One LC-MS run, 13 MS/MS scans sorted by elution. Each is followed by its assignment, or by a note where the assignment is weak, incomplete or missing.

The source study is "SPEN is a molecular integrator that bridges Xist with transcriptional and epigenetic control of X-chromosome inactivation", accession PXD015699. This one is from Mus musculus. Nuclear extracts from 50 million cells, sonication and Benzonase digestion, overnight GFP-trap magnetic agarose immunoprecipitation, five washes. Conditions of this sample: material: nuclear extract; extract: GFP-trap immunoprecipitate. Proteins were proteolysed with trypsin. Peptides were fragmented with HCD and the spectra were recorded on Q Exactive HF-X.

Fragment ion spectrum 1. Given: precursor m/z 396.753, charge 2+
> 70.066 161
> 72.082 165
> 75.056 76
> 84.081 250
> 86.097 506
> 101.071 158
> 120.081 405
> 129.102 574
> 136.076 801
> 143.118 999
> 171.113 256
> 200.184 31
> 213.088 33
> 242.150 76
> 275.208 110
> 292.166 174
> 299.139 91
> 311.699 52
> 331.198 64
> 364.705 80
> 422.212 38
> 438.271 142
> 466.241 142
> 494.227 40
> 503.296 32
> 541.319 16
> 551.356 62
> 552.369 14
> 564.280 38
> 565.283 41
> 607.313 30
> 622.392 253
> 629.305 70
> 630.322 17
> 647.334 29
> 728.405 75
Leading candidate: GIAIYKK (confidence 90%)
Peak labels:
K-NH3 immonium: 84.081
L/I immonium: 86.097
y1-H2O: 129.102
Y immonium: 136.076
a2: 143.118
b2: 171.113
b3: 242.150
y2: 275.208
YK internal: 292.166
y5++: 311.699
y3: 438.271
y4: 551.356
y5: 622.392

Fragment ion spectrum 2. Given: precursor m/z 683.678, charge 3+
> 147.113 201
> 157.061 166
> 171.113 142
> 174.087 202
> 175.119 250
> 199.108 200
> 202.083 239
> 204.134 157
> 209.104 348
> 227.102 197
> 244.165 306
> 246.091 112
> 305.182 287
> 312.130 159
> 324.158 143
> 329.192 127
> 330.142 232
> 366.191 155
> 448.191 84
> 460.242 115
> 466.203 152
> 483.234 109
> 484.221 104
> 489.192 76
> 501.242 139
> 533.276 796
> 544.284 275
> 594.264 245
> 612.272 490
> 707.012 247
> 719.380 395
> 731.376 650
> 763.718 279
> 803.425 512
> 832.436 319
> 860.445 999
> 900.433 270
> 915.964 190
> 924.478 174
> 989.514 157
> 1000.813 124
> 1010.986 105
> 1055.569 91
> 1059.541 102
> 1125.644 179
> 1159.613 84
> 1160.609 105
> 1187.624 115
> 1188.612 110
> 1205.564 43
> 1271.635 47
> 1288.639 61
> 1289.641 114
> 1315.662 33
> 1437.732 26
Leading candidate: NSQGGPAPREPNLPTPMTGK (confidence 99%)
Peak labels:
y1: 147.113
PT-CO internal: 171.113
a2: 174.087
PT internal: 199.108
b2: 202.083
y2: 204.134
EP internal: 227.102
y3: 305.182
b3-H2O: 312.130
b3: 330.142
y7++: 366.191
y5: 533.276
b7-H2O: 594.264
b7: 612.272
y13++: 719.380
y7: 731.376
y15++: 803.425
y17++: 860.445
y18-NH3++: 915.964
y18++: 924.478
b12: 1205.564

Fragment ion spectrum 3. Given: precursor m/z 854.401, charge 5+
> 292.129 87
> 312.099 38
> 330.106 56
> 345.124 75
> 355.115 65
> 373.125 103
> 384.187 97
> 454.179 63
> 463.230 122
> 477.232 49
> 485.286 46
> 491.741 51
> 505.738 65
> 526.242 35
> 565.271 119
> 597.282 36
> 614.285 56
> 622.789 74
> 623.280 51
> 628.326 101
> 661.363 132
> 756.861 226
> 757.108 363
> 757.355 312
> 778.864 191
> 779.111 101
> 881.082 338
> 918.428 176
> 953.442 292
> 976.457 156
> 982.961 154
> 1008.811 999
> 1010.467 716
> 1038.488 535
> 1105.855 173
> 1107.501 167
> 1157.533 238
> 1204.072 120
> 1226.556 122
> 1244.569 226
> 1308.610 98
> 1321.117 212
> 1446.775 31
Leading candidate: FGSPHADQLGFSPSAQPHGHTFNQSSSSQWRQDALSSQR (confidence 90%)
Peak labels:
b3: 292.129
PSAQ internal: 384.187
b9++: 477.232
b10++: 505.738
b5: 526.242
b6: 597.282
b12++: 622.789
y6: 661.363
y23+++: 881.082
b9: 953.442
y26+++: 976.457
y17++: 982.961
y27+++: 1008.811
b10: 1010.467
y30+++: 1105.855
b11: 1157.533
y21++: 1204.072
b12-H2O: 1226.556
b12: 1244.569
y23++: 1321.117

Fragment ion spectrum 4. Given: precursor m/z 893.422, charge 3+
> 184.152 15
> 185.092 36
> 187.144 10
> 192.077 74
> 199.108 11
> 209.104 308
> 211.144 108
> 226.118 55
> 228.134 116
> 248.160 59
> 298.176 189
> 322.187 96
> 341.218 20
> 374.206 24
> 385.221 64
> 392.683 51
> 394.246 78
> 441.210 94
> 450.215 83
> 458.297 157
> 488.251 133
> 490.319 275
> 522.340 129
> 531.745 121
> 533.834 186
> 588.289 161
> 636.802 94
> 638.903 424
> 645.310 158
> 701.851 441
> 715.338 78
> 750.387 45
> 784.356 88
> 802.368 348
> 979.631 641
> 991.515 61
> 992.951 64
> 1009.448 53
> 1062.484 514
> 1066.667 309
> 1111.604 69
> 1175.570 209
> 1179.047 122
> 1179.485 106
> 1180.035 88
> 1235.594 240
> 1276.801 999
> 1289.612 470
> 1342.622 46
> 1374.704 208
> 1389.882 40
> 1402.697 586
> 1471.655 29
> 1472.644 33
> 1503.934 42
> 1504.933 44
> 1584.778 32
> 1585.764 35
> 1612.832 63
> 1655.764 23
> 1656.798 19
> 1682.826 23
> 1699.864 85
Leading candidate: AHLSENELEALEKNDMEQMKYR (confidence 90%)
Peak labels:
b2: 209.104
b3: 322.187
y12-NH3++: 784.356
y17-NH3++: 1062.484
y19++: 1179.047
y20++: 1235.594
y10: 1342.622
y11: 1471.655
y12: 1584.778
y13: 1655.764
Further peaks fit a co-eluting peptide: RLDSENSPYLNLPISPPAKKPLTK (3+), giving y2 248.160, b3 385.221, y4 458.297, b6 715.338, b7 802.368, y9 979.631, y10 1066.667, b10 1175.570, y12 1276.801, b11 1289.612, y13 1389.882, b12 1402.697, y14 1503.934, b14 1612.832, b15 1699.864

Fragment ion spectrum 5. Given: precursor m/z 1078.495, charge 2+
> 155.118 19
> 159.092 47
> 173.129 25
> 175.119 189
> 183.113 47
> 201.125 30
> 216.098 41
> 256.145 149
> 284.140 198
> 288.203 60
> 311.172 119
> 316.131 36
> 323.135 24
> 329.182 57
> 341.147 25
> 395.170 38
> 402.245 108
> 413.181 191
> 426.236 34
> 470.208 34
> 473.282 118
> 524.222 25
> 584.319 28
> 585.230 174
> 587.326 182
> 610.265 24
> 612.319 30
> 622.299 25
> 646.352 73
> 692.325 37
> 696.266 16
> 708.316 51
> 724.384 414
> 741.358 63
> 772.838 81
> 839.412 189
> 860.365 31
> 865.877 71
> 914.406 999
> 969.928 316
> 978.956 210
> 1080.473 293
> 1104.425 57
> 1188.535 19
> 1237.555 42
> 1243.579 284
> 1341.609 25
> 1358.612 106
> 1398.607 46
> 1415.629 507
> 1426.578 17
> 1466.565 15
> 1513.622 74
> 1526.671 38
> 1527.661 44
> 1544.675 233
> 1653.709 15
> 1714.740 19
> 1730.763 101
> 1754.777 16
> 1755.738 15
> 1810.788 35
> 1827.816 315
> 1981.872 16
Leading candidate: LSQPWEGDFQEDHNANLR (confidence 99%)
Peak labels:
W immonium: 159.092
a2: 173.129
y1: 175.119
b2-H2O: 183.113
b2: 201.125
SQ internal: 216.098
PW-CO internal: 256.145
PW internal: 284.140
y2: 288.203
b3-H2O: 311.172
WE internal: 316.131
b3: 329.182
PWE-H2O internal: 395.170
y3: 402.245
PWE internal: 413.181
b4: 426.236
y4: 473.282
a5: 584.319
PWEGD internal: 585.230
y5: 587.326
b5: 612.319
y10++: 622.299
y12++: 708.316
y6: 724.384
b6: 741.358
y13++: 772.838
y7: 839.412
y14++: 865.877
y15++: 914.406
y16-NH3++: 969.928
b10: 1188.535
y10: 1243.579
y11: 1358.612
y12-NH3: 1398.607
y12: 1415.629
y13-H2O: 1526.671
y13-NH3: 1527.661
y13: 1544.675
y14: 1730.763
y15-NH3: 1810.788
y15: 1827.816
b17: 1981.872

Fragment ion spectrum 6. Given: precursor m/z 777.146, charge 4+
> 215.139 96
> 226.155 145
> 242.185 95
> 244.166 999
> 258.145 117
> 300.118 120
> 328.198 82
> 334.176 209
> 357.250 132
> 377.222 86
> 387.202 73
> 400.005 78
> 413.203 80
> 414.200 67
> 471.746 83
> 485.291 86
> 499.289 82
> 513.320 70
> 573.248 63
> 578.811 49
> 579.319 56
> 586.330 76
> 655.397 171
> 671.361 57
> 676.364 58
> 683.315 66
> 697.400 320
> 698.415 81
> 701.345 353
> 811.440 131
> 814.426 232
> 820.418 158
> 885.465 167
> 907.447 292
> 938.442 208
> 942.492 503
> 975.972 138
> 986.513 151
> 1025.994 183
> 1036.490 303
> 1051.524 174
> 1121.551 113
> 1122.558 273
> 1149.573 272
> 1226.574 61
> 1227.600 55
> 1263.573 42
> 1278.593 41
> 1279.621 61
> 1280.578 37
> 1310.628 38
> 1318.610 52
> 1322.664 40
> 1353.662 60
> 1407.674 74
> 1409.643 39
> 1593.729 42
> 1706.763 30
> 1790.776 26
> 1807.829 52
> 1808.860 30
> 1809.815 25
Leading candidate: LKAADSDLQITNAQTKEEYTDDNALIPK (confidence 99%)
Peak labels:
IT internal: 215.139
y2-H2O: 226.155
b2: 242.185
y2: 244.166
KE internal: 258.145
y3: 357.250
DNAL internal: 414.200
b9++: 471.746
b5: 499.289
b11++: 578.811
b13++: 671.361
b7: 701.345
b8: 814.426
y8: 885.465
b9: 942.492
y9: 986.513
y18++: 1025.994
b19-H2O++: 1051.524
y10: 1149.573
b24++: 1318.610
y12: 1407.674

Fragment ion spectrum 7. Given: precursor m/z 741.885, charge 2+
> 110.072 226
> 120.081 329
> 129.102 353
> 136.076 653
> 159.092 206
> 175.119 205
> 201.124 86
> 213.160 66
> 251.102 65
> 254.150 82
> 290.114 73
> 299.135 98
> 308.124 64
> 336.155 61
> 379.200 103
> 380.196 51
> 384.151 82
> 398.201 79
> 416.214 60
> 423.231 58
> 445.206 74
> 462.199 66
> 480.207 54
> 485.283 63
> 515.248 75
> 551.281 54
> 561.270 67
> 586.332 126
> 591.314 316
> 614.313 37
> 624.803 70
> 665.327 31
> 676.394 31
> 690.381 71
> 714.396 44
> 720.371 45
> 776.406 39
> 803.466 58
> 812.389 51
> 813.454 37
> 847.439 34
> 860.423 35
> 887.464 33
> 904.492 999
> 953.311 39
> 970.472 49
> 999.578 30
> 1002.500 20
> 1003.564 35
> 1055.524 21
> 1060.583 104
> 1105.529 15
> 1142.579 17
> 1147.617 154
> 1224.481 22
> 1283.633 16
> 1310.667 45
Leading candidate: TAYSGVPMTILSSR (confidence 99%)
Peak labels:
Y immonium: 136.076
y1: 175.119
LS internal: 201.124
YS internal: 251.102
GVP internal: 254.150
YSG-H2O internal: 290.114
YSG internal: 308.124
b3: 336.155
b5-H2O: 462.199
b5: 480.207
b6-H2O: 561.270
y6: 676.394
y8-NH3: 887.464
y8: 904.492
y9: 1003.564
y10: 1060.583
y11: 1147.617
y12: 1310.667

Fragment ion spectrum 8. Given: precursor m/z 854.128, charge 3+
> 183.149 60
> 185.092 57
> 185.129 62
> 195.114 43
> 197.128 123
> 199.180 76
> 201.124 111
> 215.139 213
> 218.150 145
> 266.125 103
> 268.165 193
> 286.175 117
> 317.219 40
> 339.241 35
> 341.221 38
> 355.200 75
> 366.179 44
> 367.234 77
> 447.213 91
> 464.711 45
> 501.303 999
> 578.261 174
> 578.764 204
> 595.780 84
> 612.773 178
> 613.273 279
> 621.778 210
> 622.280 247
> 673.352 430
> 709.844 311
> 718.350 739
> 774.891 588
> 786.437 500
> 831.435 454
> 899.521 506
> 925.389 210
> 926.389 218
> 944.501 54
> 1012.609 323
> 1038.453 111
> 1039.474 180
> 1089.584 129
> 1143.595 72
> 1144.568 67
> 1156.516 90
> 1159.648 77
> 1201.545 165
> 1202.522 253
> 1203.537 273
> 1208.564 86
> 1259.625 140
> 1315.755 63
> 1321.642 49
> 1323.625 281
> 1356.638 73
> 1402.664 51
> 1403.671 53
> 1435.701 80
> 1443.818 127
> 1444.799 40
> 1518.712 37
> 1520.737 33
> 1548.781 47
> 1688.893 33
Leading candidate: ELENGSHIRGDINILLIGDPSVAK (confidence 90%)
Peak labels:
PS internal: 185.092
y2-NH3: 201.124
a2: 215.139
y2: 218.150
y3: 317.219
INI internal: 341.221
PSVA internal: 355.200
y5: 501.303
b11-H2O++: 595.780
y7: 673.352
b13-NH3++: 709.844
b13++: 718.350
b14++: 774.891
y8: 786.437
b15++: 831.435
y9: 899.521
y10: 1012.609
b11: 1208.564
b12: 1321.642
b13: 1435.701
b14: 1548.781

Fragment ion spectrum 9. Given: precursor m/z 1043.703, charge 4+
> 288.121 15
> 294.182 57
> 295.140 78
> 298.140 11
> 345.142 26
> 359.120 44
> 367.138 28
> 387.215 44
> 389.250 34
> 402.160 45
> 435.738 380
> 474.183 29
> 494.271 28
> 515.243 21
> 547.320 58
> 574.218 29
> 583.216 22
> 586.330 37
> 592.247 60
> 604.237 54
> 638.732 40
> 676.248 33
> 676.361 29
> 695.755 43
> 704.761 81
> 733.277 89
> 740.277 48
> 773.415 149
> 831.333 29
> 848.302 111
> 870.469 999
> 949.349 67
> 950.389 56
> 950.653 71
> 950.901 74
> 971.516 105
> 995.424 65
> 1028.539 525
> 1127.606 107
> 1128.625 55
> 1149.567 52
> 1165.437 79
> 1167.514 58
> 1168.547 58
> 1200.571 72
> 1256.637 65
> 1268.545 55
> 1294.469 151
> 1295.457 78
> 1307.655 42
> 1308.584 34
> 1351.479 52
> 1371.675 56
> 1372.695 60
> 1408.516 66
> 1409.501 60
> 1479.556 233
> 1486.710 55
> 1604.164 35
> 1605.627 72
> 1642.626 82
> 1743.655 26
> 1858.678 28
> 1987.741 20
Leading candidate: HTSDYEDTDTEGGAYTDQELDETLNDEVGTPPESAITR (confidence 99%)
Peak labels:
TEG internal: 288.121
TDQ internal: 345.142
NDE internal: 359.120
b6++: 367.138
y7++: 387.215
y3: 389.250
y8++: 435.738
TDQE internal: 474.183
y5: 547.320
b10-H2O++: 574.218
b10++: 583.216
b5: 604.237
b11-H2O++: 638.732
b12++: 676.248
y6: 676.361
b13-H2O++: 695.755
b13++: 704.761
b6: 733.277
b14++: 740.277
y7: 773.415
b7: 848.302
y8: 870.469
b8: 949.349
y9: 971.516
y10: 1028.539
y11: 1127.606
b10: 1165.437
y12: 1256.637
b11: 1294.469
b12: 1351.479
y13: 1371.675
b13: 1408.516
b14: 1479.556
b15: 1642.626
b16: 1743.655
b17: 1858.678

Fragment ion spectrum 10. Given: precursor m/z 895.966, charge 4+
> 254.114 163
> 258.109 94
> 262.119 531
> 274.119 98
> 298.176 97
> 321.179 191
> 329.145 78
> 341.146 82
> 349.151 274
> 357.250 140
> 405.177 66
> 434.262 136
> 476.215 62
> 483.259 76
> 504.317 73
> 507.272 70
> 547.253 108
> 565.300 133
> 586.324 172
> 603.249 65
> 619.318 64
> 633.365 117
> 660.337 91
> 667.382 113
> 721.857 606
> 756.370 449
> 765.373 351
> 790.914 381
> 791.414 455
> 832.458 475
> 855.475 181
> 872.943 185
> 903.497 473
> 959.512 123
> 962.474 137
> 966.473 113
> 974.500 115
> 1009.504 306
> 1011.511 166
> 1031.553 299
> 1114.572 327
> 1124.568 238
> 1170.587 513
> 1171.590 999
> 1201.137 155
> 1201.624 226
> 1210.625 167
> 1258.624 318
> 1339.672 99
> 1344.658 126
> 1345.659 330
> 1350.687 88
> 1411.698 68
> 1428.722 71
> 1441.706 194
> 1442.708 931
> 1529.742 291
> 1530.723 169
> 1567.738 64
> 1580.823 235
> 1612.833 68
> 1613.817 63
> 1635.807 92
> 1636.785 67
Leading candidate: ALGPTQVLLANKDSGFPHVADVSTMQAAQEFIPK (confidence 90%)
Peak labels:
AQE internal: 329.145
y3: 357.250
QEF internal: 405.177
AQEF internal: 476.215
y4: 504.317
y9-H2O++: 507.272
PHVADV internal: 619.318
y5: 633.365
b7: 667.382
y7: 832.458
b17++: 855.475
y8: 903.497
y9: 1031.553
y33+++: 1170.587
b24-H2O++: 1201.137
b24-NH3++: 1201.624
b26++: 1339.672
y25++: 1344.658
y12: 1350.687
b31++: 1612.833
y15: 1635.807

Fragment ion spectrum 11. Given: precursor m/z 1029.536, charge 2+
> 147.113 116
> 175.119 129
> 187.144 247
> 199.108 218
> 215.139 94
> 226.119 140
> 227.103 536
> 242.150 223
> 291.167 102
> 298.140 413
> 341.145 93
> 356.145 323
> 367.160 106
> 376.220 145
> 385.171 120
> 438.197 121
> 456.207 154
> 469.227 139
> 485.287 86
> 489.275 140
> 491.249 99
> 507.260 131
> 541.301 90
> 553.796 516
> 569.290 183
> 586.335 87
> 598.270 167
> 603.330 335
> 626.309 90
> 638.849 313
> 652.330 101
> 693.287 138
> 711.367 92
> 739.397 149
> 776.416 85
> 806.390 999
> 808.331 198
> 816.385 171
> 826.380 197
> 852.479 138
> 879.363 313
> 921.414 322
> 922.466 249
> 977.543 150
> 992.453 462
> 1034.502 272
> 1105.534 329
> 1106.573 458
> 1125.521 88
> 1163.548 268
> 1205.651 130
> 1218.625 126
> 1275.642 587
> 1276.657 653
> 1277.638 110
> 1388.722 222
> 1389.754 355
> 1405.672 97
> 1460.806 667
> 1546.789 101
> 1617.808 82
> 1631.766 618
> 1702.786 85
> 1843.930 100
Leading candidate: TIPEASALGLILADSDEASGK (confidence 99%)
Peak labels:
y1: 147.113
a2: 187.144
b2: 215.139
ALG internal: 242.150
y3: 291.167
PEA internal: 298.140
PEAS internal: 385.171
PEASA internal: 456.207
y5: 491.249
PEASAL internal: 569.290
b7-H2O: 652.330
y8: 808.331
y9: 879.363
y19++: 922.466
y10: 992.453
y11: 1105.534
y12: 1218.625
y13: 1275.642
y13 isotope: 1276.657
y14: 1388.722
y16: 1546.789
y19: 1843.930

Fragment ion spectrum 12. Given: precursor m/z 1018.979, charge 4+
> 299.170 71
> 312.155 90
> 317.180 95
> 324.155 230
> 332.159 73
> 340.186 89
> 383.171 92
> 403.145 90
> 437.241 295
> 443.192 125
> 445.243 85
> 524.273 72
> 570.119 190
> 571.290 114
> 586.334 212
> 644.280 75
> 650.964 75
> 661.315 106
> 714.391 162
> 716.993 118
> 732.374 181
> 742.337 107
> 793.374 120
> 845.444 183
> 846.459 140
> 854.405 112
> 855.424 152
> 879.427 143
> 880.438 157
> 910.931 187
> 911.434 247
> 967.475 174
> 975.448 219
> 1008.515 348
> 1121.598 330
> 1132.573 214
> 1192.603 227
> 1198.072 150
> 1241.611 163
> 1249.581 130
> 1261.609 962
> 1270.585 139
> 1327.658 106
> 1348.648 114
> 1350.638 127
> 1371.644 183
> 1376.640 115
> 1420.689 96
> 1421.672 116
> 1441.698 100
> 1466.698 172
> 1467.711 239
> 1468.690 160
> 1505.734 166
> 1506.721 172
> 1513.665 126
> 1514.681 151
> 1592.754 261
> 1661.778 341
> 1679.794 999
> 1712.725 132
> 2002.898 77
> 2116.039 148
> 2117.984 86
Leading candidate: ADDTFEALRIEPFSSPPELPDVMKPQDSGGSANEQAVQ (confidence 60%); something unlisted (confidence 40%)
Peak labels:
y3-H2O: 299.170
PDV internal: 312.155
y3: 317.180
PPE internal: 324.155
PFS internal: 332.159
IEP internal: 340.186
b4: 403.145
PPEL internal: 437.241
ANEQ internal: 443.192
y4: 445.243
PDVMK internal: 571.290
y7-NH3: 742.337
b10: 1132.573
b11: 1261.609
b23-H2O++: 1270.585
b13: 1505.734
b14: 1592.754
b15-H2O: 1661.778
b15: 1679.794
b19: 2116.039

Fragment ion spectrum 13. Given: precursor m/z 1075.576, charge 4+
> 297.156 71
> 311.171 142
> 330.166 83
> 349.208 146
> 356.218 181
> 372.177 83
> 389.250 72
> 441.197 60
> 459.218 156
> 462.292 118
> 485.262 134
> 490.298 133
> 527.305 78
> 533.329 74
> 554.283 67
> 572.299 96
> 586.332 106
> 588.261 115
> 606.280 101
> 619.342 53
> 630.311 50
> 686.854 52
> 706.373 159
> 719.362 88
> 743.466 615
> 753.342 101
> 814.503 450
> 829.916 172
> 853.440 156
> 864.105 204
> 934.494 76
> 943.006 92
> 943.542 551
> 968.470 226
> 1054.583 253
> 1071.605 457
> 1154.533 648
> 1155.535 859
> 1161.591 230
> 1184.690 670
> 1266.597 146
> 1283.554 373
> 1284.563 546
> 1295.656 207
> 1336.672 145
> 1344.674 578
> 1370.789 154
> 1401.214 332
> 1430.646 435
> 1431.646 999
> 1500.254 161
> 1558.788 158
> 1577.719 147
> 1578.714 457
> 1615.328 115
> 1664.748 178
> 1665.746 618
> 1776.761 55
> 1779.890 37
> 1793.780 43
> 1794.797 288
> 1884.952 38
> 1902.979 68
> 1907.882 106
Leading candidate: LPLDNNHPNPFLTNALLGNHQPNGVIQSVIQEAPLALTTK (confidence 90%)
Peak labels:
y3: 349.208
y4: 462.292
y10-H2O++: 527.305
y5: 533.329
b11++: 630.311
b12++: 686.854
y7: 743.466
y8: 814.503
b15++: 829.916
b26+++: 934.494
b17++: 943.006
y9: 943.542
y10-NH3: 1054.583
y10: 1071.605
y11: 1184.690
b25++: 1344.674
y13: 1370.789
b28-NH3++: 1500.254
Further peaks fit a co-eluting peptide: IEIESFFEGEDFSETLTR (2+), giving b3 356.218, y3 389.250, b4 485.262, y4 490.298, y5 619.342, y6 706.373, b6 719.362, y7 853.440, y8 968.470, y10 1154.533, y12 1430.646, y13 1577.719, y14 1664.748, y15 1793.780